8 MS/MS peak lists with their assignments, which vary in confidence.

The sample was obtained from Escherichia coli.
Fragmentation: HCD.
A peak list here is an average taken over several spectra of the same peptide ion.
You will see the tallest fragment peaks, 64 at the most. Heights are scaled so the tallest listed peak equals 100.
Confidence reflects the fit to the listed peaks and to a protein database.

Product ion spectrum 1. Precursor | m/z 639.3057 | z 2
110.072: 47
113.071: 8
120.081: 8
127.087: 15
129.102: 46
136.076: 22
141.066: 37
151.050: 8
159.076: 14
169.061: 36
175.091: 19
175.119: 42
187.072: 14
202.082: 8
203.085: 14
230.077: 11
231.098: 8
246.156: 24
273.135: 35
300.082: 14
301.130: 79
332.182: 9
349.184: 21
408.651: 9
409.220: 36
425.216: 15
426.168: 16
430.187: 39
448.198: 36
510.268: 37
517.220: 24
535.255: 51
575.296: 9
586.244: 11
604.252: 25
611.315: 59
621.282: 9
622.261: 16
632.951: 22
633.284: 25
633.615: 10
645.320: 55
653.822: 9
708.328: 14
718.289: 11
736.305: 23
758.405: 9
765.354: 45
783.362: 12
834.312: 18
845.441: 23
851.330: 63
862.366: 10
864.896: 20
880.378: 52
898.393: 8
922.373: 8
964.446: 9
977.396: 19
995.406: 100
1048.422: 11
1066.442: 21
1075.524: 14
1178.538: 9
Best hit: AMTESLPENASK
ID confidence: high
Monoisotopic mass: 1276.5969 Da; Backbone bonds with an ion: 4 of 11
Peak labels:
110.072: 47 [n/a]
113.071: 8 [n/a]
120.081: 8 [n/a]
127.087: 15 [n/a]
129.102: 46 [y1-H2O]
136.076: 22 [n/a]
141.066: 37 [n/a]
151.050: 8 [n/a]
159.076: 14 [n/a]
169.061: 36 [n/a]
175.091: 19 [a2]
175.119: 42 [n/a]
187.072: 14 [n/a]
202.082: 8 [n/a]
203.085: 14 [b2]
230.077: 11 [n/a]
231.098: 8 [n/a]
246.156: 24 [n/a]
273.135: 35 [n/a]
300.082: 14 [n/a]
301.130: 79 [n/a]
332.182: 9 [n/a]
349.184: 21 [n/a]
408.651: 9 [n/a]
409.220: 36 [n/a]
425.216: 15 [n/a]
426.168: 16 [n/a]
430.187: 39 [n/a]
448.198: 36 [n/a]
510.268: 37 [n/a]
517.220: 24 [n/a]
535.255: 51 [n/a]
575.296: 9 [n/a]
586.244: 11 [n/a]
604.252: 25 [n/a]
611.315: 59 [n/a]
621.282: 9 [n/a]
622.261: 16 [n/a]
632.951: 22 [n/a]
633.284: 25 [b6]
633.615: 10 [n/a]
645.320: 55 [y6]
653.822: 9 [n/a]
708.328: 14 [n/a]
718.289: 11 [n/a]
736.305: 23 [n/a]
758.405: 9 [y7]
765.354: 45 [n/a]
783.362: 12 [n/a]
834.312: 18 [n/a]
845.441: 23 [y8]
851.330: 63 [n/a]
862.366: 10 [n/a]
864.896: 20 [n/a]
880.378: 52 [n/a]
898.393: 8 [n/a]
922.373: 8 [n/a]
964.446: 9 [n/a]
977.396: 19 [n/a]
995.406: 100 [n/a]
1048.422: 11 [n/a]
1066.442: 21 [n/a]
1075.524: 14 [y10]
1178.538: 9 [n/a]

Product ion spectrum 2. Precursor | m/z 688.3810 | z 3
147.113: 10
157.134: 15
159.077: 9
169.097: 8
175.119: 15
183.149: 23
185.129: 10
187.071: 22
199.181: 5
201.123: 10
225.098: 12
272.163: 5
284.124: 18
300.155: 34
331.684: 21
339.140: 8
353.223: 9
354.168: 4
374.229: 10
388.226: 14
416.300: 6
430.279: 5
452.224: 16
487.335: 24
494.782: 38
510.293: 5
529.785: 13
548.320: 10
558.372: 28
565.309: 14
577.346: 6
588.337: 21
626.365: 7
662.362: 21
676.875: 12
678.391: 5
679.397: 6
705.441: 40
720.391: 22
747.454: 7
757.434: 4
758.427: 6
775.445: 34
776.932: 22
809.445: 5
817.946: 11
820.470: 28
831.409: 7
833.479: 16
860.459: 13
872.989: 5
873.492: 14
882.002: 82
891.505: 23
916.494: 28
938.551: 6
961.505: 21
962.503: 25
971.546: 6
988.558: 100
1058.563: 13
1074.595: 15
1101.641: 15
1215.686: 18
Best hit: ADLPLLSHN[Deamidated]LPADFAALRK
ID confidence: very high
Monoisotopic mass: 2062.1211 Da; Backbone bonds with an ion: 12 of 18; Protein's organism: Escherichia coli
Peak labels:
147.113: 10 [y1]
157.134: 15 [int(AL-CO)]
159.077: 9 [a2]
169.097: 8 [int(PA)]
175.119: 15 [n/a]
183.149: 23 [n/a]
185.129: 10 [int(AL)]
187.071: 22 [b2]
199.181: 5 [n/a]
201.123: 10 [int(LS)]
225.098: 12 [int(SH)]
272.163: 5 [a3]
284.124: 18 [int(PAD)]
300.155: 34 [b3]
331.684: 21 [n/a]
339.140: 8 [n/a]
353.223: 9 [y6 2+]
354.168: 4 [n/a]
374.229: 10 [n/a]
388.226: 14 [n/a]
416.300: 6 [y3]
430.279: 5 [n/a]
452.224: 16 [n/a]
487.335: 24 [y4]
494.782: 38 [y9 2+]
510.293: 5 [b5]
529.785: 13 [b10-NH3 2+]
548.320: 10 [int(PLLSH)]
558.372: 28 [y5]
565.309: 14 [n/a]
577.346: 6 [n/a]
588.337: 21 [n/a]
626.365: 7 [y17 3+]
662.362: 21 [n/a]
676.875: 12 [n/a]
678.391: 5 [n/a]
679.397: 6 [n/a]
705.441: 40 [y6]
720.391: 22 [n/a]
747.454: 7 [n/a]
757.434: 4 [n/a]
758.427: 6 [n/a]
775.445: 34 [n/a]
776.932: 22 [n/a]
809.445: 5 [n/a]
817.946: 11 [n/a]
820.470: 28 [y7]
831.409: 7 [n/a]
833.479: 16 [n/a]
860.459: 13 [n/a]
872.989: 5 [n/a]
873.492: 14 [y8-H2O]
882.002: 82 [n/a]
891.505: 23 [y8]
916.494: 28 [n/a]
938.551: 6 [n/a]
961.505: 21 [n/a]
962.503: 25 [b9]
971.546: 6 [n/a]
988.558: 100 [y9]
1058.563: 13 [n/a]
1074.595: 15 [n/a]
1101.641: 15 [y10]
1215.686: 18 [n/a]

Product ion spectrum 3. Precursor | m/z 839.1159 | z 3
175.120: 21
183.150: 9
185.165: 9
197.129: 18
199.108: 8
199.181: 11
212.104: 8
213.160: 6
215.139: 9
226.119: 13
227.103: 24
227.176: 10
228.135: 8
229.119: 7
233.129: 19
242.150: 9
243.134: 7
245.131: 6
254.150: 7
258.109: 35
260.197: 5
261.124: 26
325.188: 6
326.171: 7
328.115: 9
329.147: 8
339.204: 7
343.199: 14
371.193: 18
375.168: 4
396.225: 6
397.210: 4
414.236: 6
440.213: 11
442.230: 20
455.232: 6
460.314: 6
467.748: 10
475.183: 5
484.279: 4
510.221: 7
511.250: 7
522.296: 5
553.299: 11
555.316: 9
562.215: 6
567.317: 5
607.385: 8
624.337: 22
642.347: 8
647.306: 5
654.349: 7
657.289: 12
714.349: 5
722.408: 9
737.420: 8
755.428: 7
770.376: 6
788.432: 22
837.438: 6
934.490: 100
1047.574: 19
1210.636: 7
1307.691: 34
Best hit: AADIALSLPELNPYIPDDFSLIK
ID confidence: very high
Monoisotopic mass: 2514.3258 Da; Backbone bonds with an ion: 15 of 22; Protein's organism: Escherichia coli
Peak labels:
175.120: 21 [n/a]
183.150: 9 [n/a]
185.165: 9 [n/a]
197.129: 18 [n/a]
199.108: 8 [int(PE-CO)]
199.181: 11 [int(LI-CO)]
212.104: 8 [int(NP)]
213.160: 6 [n/a]
215.139: 9 [int(EL-CO)]
226.119: 13 [n/a]
227.103: 24 [int(PE)]
227.176: 10 [int(LI)]
228.135: 8 [int(LN)]
229.119: 7 [int(DI)]
233.129: 19 [int(PY-CO)]
242.150: 9 [n/a]
243.134: 7 [int(EL)]
245.131: 6 [n/a]
254.150: 7 [n/a]
258.109: 35 [b3]
260.197: 5 [y2]
261.124: 26 [int(PY)]
325.188: 6 [int(LNP)]
326.171: 7 [int(IPD)]
328.115: 9 [int(PDD)]
329.147: 8 [n/a]
339.204: 7 [n/a]
343.199: 14 [a4]
371.193: 18 [b4]
375.168: 4 [int(NPY)]
396.225: 6 [n/a]
397.210: 4 [n/a]
414.236: 6 [a5]
440.213: 11 [n/a]
442.230: 20 [b5]
455.232: 6 [n/a]
460.314: 6 [y4]
467.748: 10 [y8 2+]
475.183: 5 [int(PDDF)]
484.279: 4 [n/a]
510.221: 7 [n/a]
511.250: 7 [n/a]
522.296: 5 [n/a]
553.299: 11 [n/a]
555.316: 9 [b6]
562.215: 6 [int(PDDFS)]
567.317: 5 [n/a]
607.385: 8 [y5]
624.337: 22 [b7-H2O]
642.347: 8 [b7]
647.306: 5 [n/a]
654.349: 7 [y11 2+]
657.289: 12 [n/a]
714.349: 5 [int(PELNPY)]
722.408: 9 [y6]
737.420: 8 [b8-H2O]
755.428: 7 [b8]
770.376: 6 [n/a]
788.432: 22 [n/a]
837.438: 6 [y7]
934.490: 100 [y8]
1047.574: 19 [y9]
1210.636: 7 [y10]
1307.691: 34 [y11]

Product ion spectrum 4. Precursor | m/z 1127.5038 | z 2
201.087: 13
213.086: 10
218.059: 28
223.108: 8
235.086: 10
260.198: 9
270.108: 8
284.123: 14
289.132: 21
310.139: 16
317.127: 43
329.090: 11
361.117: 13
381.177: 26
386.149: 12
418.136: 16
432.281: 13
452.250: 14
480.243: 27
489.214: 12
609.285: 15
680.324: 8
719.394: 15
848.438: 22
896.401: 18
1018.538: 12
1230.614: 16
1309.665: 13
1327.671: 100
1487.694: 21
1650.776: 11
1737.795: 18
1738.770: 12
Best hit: AEC[Carbamidomethyl]GVSYC[Carbamidomethyl]PPDAVEATDTALK
ID confidence: very high
Monoisotopic mass: 2252.9929 Da; Backbone bonds with an ion: 13 of 20; Protein's organism: Escherichia coli
Peak labels:
201.087: 13 [b2]
213.086: 10 [int(PD)]
218.059: 28 [int(C[Carbamidomethyl]G)]
223.108: 8 [n/a]
235.086: 10 [n/a]
260.198: 9 [y2]
270.108: 8 [n/a]
284.123: 14 [int(PDA)]
289.132: 21 [n/a]
310.139: 16 [int(PPD)]
317.127: 43 [int(C[Carbamidomethyl]GV)]
329.090: 11 [n/a]
361.117: 13 [b3]
381.177: 26 [int(PPDA)]
386.149: 12 [n/a]
418.136: 16 [b4]
432.281: 13 [y4]
452.250: 14 [n/a]
480.243: 27 [int(PPDAV)]
489.214: 12 [n/a]
609.285: 15 [int(PPDAVE)]
680.324: 8 [n/a]
719.394: 15 [y7]
848.438: 22 [y8]
896.401: 18 [n/a]
1018.538: 12 [y10]
1230.614: 16 [y12]
1309.665: 13 [y13-H2O]
1327.671: 100 [y13]
1487.694: 21 [y14]
1650.776: 11 [y15]
1737.795: 18 [y16]
1738.770: 12 [y16 13C]

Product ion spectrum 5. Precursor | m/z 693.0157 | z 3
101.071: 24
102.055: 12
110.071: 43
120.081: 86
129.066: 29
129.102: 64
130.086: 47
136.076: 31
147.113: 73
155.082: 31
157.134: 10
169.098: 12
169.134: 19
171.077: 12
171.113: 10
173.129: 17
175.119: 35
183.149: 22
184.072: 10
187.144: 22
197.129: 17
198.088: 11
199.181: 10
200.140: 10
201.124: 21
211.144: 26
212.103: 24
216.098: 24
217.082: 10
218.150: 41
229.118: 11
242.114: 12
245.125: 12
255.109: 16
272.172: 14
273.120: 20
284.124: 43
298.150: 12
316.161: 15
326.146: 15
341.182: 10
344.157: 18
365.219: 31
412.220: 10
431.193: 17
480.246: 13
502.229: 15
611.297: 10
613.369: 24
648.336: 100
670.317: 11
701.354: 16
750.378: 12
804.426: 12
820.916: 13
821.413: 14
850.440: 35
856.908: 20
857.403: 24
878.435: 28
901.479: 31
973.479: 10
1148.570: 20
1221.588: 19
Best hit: AGSGALTLGQPNSPGVPADFAK, carrying a sodium ion in place of a proton (+21.982 Da) at an undetermined site
ID confidence: high
Protein's organism: Escherichia coli
Peak labels:
101.071: 24 [a2]
102.055: 12 [n/a]
110.071: 43 [n/a]
120.081: 86 [Imm-F]
129.066: 29 [b2]
129.102: 64 [y1-H2O]
130.086: 47 [y1-NH3]
136.076: 31 [n/a]
147.113: 73 [y1]
155.082: 31 [n/a]
157.134: 10 [n/a]
169.098: 12 [n/a]
169.134: 19 [n/a]
171.077: 12 [n/a]
171.113: 10 [n/a]
173.129: 17 [n/a]
175.119: 35 [n/a]
183.149: 22 [n/a]
184.072: 10 [n/a]
187.144: 22 [n/a]
197.129: 17 [n/a]
198.088: 11 [b3-H2O]
199.181: 10 [n/a]
200.140: 10 [y2-H2O]
201.124: 21 [y2-NH3]
211.144: 26 [n/a]
212.103: 24 [n/a]
216.098: 24 [b3]
217.082: 10 [n/a]
218.150: 41 [y2]
229.118: 11 [n/a]
242.114: 12 [int(SPG)]
245.125: 12 [a4]
255.109: 16 [b4-H2O]
272.172: 14 [n/a]
273.120: 20 [b4]
284.124: 43 [n/a]
298.150: 12 [n/a]
316.161: 15 [a5]
326.146: 15 [b5-H2O]
341.182: 10 [int(SPGV)]
344.157: 18 [b5]
365.219: 31 [y3]
412.220: 10 [n/a]
431.193: 17 [n/a]
480.246: 13 [n/a]
502.229: 15 [y4]
611.297: 10 [y12 2+]
613.369: 24 [n/a]
648.336: 100 [n/a]
670.317: 11 [y6]
701.354: 16 [n/a]
750.378: 12 [n/a]
804.426: 12 [n/a]
820.916: 13 [n/a]
821.413: 14 [n/a]
850.440: 35 [n/a]
856.908: 20 [n/a]
857.403: 24 [n/a]
878.435: 28 [n/a]
901.479: 31 [n/a]
973.479: 10 [n/a]
1148.570: 20 [n/a]
1221.588: 19 [y12]

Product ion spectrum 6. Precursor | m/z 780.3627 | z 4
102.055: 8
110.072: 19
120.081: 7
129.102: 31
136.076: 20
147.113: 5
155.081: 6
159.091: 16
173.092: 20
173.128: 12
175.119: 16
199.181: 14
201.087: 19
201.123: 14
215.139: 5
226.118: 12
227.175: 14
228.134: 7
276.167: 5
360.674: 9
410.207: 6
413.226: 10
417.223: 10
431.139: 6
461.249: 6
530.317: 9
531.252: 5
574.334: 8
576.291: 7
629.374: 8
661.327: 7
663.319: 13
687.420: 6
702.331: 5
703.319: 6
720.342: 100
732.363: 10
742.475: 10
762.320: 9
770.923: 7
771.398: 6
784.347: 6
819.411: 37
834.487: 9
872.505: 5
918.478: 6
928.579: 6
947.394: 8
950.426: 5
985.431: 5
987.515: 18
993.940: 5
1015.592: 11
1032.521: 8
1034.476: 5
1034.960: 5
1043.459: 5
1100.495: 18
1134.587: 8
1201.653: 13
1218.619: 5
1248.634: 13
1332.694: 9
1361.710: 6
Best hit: AEN[Deamidated]DKPQYLSDWWHQSVN[Deamidated]VVGSYHTR
ID confidence: high
Monoisotopic mass: 3117.4217 Da; Backbone bonds with an ion: 14 of 25; Protein's organism: Escherichia coli
Peak labels:
102.055: 8 [Imm-E]
110.072: 19 [Imm-H]
120.081: 7 [n/a]
129.102: 31 [n/a]
136.076: 20 [Imm-Y]
147.113: 5 [n/a]
155.081: 6 [n/a]
159.091: 16 [Imm-W]
173.092: 20 [a2]
173.128: 12 [int(LS-CO)]
175.119: 16 [y1]
199.181: 14 [n/a]
201.087: 19 [b2]
201.123: 14 [int(LS)]
215.139: 5 [n/a]
226.118: 12 [int(PQ)]
227.175: 14 [n/a]
228.134: 7 [n/a]
276.167: 5 [y2]
360.674: 9 [y6 2+]
410.207: 6 [y7 2+]
413.226: 10 [y3]
417.223: 10 [n/a]
431.139: 6 [b4]
461.249: 6 [n/a]
530.317: 9 [n/a]
531.252: 5 [n/a]
574.334: 8 [n/a]
576.291: 7 [y4]
629.374: 8 [n/a]
661.327: 7 [n/a]
663.319: 13 [y5]
687.420: 6 [n/a]
702.331: 5 [y6-H2O]
703.319: 6 [y6-NH3]
720.342: 100 [y6]
732.363: 10 [n/a]
742.475: 10 [n/a]
762.320: 9 [n/a]
770.923: 7 [n/a]
771.398: 6 [n/a]
784.347: 6 [b7]
819.411: 37 [y7]
834.487: 9 [n/a]
872.505: 5 [n/a]
918.478: 6 [y8]
928.579: 6 [n/a]
947.394: 8 [n/a]
950.426: 5 [b15 2+]
985.431: 5 [b16-NH3 2+]
987.515: 18 [n/a]
993.940: 5 [b16 2+]
1015.592: 11 [n/a]
1032.521: 8 [n/a]
1034.476: 5 [n/a]
1034.960: 5 [b17-NH3 2+]
1043.459: 5 [b17 2+]
1100.495: 18 [n/a]
1134.587: 8 [n/a]
1201.653: 13 [n/a]
1218.619: 5 [n/a]
1248.634: 13 [n/a]
1332.694: 9 [n/a]
1361.710: 6 [n/a]

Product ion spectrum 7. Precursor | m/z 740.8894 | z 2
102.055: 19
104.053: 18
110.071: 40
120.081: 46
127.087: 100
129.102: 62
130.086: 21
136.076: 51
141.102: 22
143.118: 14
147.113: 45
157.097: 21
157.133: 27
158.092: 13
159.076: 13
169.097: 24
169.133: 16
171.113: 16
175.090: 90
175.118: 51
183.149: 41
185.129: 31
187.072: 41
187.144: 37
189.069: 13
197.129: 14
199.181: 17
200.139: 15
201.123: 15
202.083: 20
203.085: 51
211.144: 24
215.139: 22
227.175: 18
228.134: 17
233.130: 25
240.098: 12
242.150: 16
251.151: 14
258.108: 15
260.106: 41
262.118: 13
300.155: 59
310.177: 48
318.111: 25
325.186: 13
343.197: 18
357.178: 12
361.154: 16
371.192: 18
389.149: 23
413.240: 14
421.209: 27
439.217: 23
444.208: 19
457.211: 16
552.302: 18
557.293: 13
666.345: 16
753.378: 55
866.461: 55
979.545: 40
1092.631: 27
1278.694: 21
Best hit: AMGELLLSNLEYK
ID confidence: very high
Monoisotopic mass: 1479.7643 Da; Backbone bonds with an ion: 11 of 12; Protein's organism: Escherichia coli
Peak labels:
102.055: 19 [Imm-E]
104.053: 18 [Imm-M]
110.071: 40 [n/a]
120.081: 46 [n/a]
127.087: 100 [n/a]
129.102: 62 [y1-H2O]
130.086: 21 [y1-NH3]
136.076: 51 [Imm-Y]
141.102: 22 [n/a]
143.118: 14 [n/a]
147.113: 45 [y1]
157.097: 21 [n/a]
157.133: 27 [n/a]
158.092: 13 [n/a]
159.076: 13 [n/a]
169.097: 24 [n/a]
169.133: 16 [n/a]
171.113: 16 [n/a]
175.090: 90 [a2]
175.118: 51 [n/a]
183.149: 41 [n/a]
185.129: 31 [n/a]
187.072: 41 [n/a]
187.144: 37 [n/a]
189.069: 13 [n/a]
197.129: 14 [n/a]
199.181: 17 [n/a]
200.139: 15 [n/a]
201.123: 15 [n/a]
202.083: 20 [n/a]
203.085: 51 [b2]
211.144: 24 [n/a]
215.139: 22 [n/a]
227.175: 18 [n/a]
228.134: 17 [n/a]
233.130: 25 [n/a]
240.098: 12 [n/a]
242.150: 16 [n/a]
251.151: 14 [n/a]
258.108: 15 [n/a]
260.106: 41 [b3]
262.118: 13 [n/a]
300.155: 59 [int(GEL)]
310.177: 48 [y2]
318.111: 25 [int(MGE)]
325.186: 13 [n/a]
343.197: 18 [n/a]
357.178: 12 [int(NLE)]
361.154: 16 [a4]
371.192: 18 [n/a]
389.149: 23 [b4]
413.240: 14 [int(GELL)]
421.209: 27 [y3-H2O]
439.217: 23 [y3]
444.208: 19 [int(SNLE)]
457.211: 16 [n/a]
552.302: 18 [y4]
557.293: 13 [n/a]
666.345: 16 [y5]
753.378: 55 [y6]
866.461: 55 [y7]
979.545: 40 [y8]
1092.631: 27 [y9]
1278.694: 21 [y11]

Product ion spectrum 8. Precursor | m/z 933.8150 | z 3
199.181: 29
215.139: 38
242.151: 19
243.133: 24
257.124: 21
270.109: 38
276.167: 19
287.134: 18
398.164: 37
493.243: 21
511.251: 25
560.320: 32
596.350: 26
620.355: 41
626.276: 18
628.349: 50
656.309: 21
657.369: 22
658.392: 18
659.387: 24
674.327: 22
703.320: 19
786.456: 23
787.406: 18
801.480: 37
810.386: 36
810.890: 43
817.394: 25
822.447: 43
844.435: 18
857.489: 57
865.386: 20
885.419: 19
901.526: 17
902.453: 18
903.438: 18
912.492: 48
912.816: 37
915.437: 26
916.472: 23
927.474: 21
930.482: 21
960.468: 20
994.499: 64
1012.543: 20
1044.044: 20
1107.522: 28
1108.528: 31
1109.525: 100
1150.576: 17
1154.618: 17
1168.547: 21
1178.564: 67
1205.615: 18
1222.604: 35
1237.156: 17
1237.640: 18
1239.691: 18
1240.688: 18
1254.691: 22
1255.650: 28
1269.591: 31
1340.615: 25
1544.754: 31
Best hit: ANAATGNLNILLPM[Oxidation]VTSLDEVDEARR
ID confidence: low
Peak labels:
199.181: 29 [n/a]
215.139: 38 [n/a]
242.151: 19 [n/a]
243.133: 24 [n/a]
257.124: 21 [b3]
270.109: 38 [n/a]
276.167: 19 [n/a]
287.134: 18 [n/a]
398.164: 37 [n/a]
493.243: 21 [n/a]
511.251: 25 [n/a]
560.320: 32 [n/a]
596.350: 26 [n/a]
620.355: 41 [n/a]
626.276: 18 [n/a]
628.349: 50 [n/a]
656.309: 21 [n/a]
657.369: 22 [n/a]
658.392: 18 [n/a]
659.387: 24 [n/a]
674.327: 22 [n/a]
703.320: 19 [n/a]
786.456: 23 [n/a]
787.406: 18 [n/a]
801.480: 37 [n/a]
810.386: 36 [b9-NH3]
810.890: 43 [n/a]
817.394: 25 [y14 2+]
822.447: 43 [n/a]
844.435: 18 [n/a]
857.489: 57 [n/a]
865.386: 20 [n/a]
885.419: 19 [n/a]
901.526: 17 [n/a]
902.453: 18 [n/a]
903.438: 18 [n/a]
912.492: 48 [p-CH4SO 3+]
912.816: 37 [p-CH4SO 3+ 13C]
915.437: 26 [n/a]
916.472: 23 [n/a]
927.474: 21 [n/a]
930.482: 21 [y16 2+]
960.468: 20 [n/a]
994.499: 64 [n/a]
1012.543: 20 [n/a]
1044.044: 20 [y18 2+]
1107.522: 28 [n/a]
1108.528: 31 [n/a]
1109.525: 100 [n/a]
1150.576: 17 [n/a]
1154.618: 17 [n/a]
1168.547: 21 [n/a]
1178.564: 67 [n/a]
1205.615: 18 [n/a]
1222.604: 35 [n/a]
1237.156: 17 [n/a]
1237.640: 18 [n/a]
1239.691: 18 [n/a]
1240.688: 18 [n/a]
1254.691: 22 [n/a]
1255.650: 28 [n/a]
1269.591: 31 [n/a]
1340.615: 25 [n/a]
1544.754: 31 [n/a]